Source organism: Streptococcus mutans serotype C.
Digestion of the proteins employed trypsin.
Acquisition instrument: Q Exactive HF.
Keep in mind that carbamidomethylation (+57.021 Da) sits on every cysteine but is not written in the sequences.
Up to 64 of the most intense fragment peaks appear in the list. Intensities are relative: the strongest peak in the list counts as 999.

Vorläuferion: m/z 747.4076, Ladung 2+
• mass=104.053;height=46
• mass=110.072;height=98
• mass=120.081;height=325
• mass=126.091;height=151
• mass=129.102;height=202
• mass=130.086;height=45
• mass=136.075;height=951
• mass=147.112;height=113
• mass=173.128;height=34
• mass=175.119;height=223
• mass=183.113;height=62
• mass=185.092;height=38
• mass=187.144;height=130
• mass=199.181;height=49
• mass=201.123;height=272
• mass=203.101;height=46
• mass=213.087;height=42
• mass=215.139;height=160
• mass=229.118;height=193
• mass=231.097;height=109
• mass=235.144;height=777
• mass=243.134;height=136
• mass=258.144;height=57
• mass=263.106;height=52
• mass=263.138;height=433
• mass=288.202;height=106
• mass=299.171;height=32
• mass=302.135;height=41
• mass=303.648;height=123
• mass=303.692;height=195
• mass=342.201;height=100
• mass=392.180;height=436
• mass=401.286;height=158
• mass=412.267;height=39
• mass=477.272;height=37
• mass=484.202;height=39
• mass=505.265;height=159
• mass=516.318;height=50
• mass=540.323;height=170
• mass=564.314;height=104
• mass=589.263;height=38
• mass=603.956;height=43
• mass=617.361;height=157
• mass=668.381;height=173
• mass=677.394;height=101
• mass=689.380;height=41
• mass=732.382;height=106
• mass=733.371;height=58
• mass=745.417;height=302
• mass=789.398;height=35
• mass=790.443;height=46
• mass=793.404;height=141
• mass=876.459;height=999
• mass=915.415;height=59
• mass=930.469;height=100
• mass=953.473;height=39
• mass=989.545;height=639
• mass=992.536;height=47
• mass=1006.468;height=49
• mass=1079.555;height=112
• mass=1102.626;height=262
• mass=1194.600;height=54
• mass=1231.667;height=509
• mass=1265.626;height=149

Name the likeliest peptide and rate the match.
1) YVELIMQTDIIR | high

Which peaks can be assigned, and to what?
175.12 [y1] | 288.20 [y2] | 401.29 [y3] | 516.32 [y4] | 617.36 [y5] | 745.42 [y6] | 876.46 [y7] | 989.55 [y8] | 1102.63 [y9] | 1231.67 [y10] | 263.14 [b2] | 392.18 [b3] | 505.27 [b4] | 235.14 [a2] | 477.27 [a4] | 201.12 [int. VE-CO] | 215.14 [int. EL-CO] | 229.12 [int. VE] | 243.13 [int. EL] | 342.20 [int. VEL] | 104.05 [Imm-M] | 136.08 [Imm-Y]

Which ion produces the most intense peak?
Ion: y7. m/z: 876.459. Corresponds to the last 7 residues (MQTDIIR), charge 1+.

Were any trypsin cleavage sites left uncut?
Count: 0.